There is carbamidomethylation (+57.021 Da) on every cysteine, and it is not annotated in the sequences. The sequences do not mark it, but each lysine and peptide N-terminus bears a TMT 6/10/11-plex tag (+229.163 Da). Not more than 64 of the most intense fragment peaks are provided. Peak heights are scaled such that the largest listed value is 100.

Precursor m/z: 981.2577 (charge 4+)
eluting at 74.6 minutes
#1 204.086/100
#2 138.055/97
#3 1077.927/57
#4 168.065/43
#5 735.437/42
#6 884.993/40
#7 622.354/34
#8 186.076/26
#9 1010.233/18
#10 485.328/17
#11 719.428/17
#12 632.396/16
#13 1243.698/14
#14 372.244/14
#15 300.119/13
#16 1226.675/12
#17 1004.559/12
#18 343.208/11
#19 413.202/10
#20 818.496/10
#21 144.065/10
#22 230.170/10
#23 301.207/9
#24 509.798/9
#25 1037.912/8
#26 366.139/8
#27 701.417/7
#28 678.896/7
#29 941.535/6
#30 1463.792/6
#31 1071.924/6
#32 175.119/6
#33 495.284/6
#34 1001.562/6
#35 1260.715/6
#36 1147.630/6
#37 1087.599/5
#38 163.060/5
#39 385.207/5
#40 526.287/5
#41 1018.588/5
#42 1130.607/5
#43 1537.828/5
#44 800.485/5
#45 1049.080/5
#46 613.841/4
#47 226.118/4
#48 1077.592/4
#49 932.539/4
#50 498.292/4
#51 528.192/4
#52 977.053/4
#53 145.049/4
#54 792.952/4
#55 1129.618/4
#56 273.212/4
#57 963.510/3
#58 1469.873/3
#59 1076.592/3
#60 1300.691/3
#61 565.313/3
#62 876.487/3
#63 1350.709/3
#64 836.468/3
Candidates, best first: {"AALFSVN[+892.3172]GSALPSDLLPQPTIAHRPAR at M+1": 0.90}
Chemical formula: C167[13C]4H279N40[15N]O63 | Bond coverage: 18 of 26 | Protein match: Hemocyanin type 2 (A0A7R6MNQ8) | Precursor neutral mass: 3921.002 Da (M+1 peak) | Stretches of unproven order: G8-S9, P17-Q18, P19-R24, P25-A26
Ions assigned:
#1 204.086/100 "HexNAc"
#2 138.055/97 "HexNAc fragment"
#3 1077.927/57 "Y1^3"
#4 168.065/43 "HexNAc-2H2O"
#5 735.437/42 "y(13)^2"
#6 884.993/40 "y(16)^2"
#7 622.354/34 "y(11)^2"
#8 186.076/26 "HexNAc-H2O"
#9 1010.233/18 "Y0^3"
#10 485.328/17 "b(3)"
#11 719.428/17 "b(5)"
#12 632.396/16 "b(4)"
#13 1243.698/14 "y(11)"
#14 372.244/14 "b(2)"
#15 300.119/13 "internal PSD"
#16 1226.675/12 "y(11)-NH3"
#17 1004.559/12 "?"
#18 343.208/11 "y(3)"
#19 413.202/10 "internal LPSD"
#20 818.496/10 "b(6)"
#21 144.065/10 "HexNAc fragment"
#22 230.170/10 "tag ion"
#23 301.207/9 "b(1)"
#24 509.798/9 "y(9)^2"
#25 1037.912/8 "?"
#26 366.139/8 "HexHexNAc"
#27 701.417/7 "b(5)-H2O"
#28 678.896/7 "y(12)^2"
#29 941.535/6 "y(17)^2"
#30 1463.792/6 "?"
#31 1071.924/6 "?"
#32 175.119/6 "y(1)"
#33 495.284/6 "?"
#34 1001.562/6 "y(9)-NH3"
#35 1260.715/6 "b(11)"
#36 1147.630/6 "b(10)"
#37 1087.599/5 "?"
#38 163.060/5 "?"
#39 385.207/5 "?"
#40 526.287/5 "internal PSDLL"
#41 1018.588/5 "y(9)"
#42 1130.607/5 "b(10)-NH3"
#43 1537.828/5 "?"
#44 800.485/5 "b(6)-H2O"
#45 1049.080/5 "y(20)^2"
#46 613.841/4 "y(11)-NH3^2"
#47 226.118/4 "internal PQ"
#48 1077.592/4 "b(9) 13C"
#49 932.539/4 "b(7)"
#50 498.292/4 "?"
#51 528.192/4 "Hex2HexNAc"
#52 977.053/4 "y(18)^2"
#53 145.049/4 "?"
#54 792.952/4 "y(14)^2"
#55 1129.618/4 "b(10)-H2O"
#56 273.212/4 "a(1)"
#57 963.510/3 "?"
#58 1469.873/3 "y(13)"
#59 1076.592/3 "b(9)"
#60 1300.691/3 "?"
#61 565.313/3 "y(10)-NH3^2"
#62 876.487/3 "y(16)-NH3^2"
#63 1350.709/3 "?"
#64 836.468/3 "y(15)^2"

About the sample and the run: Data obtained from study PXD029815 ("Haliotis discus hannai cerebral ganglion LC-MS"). organism=Haliotis discus hannai. Recorded for this sample: run type: fraction series; material: cerebral ganglion; time of day: 00:00 (group D) and 12:00 (group L) mixed in TMT set. The digestion used trypsin. The peptide ions were fragmented by HCD; the mass spectrometer was LTQ FT.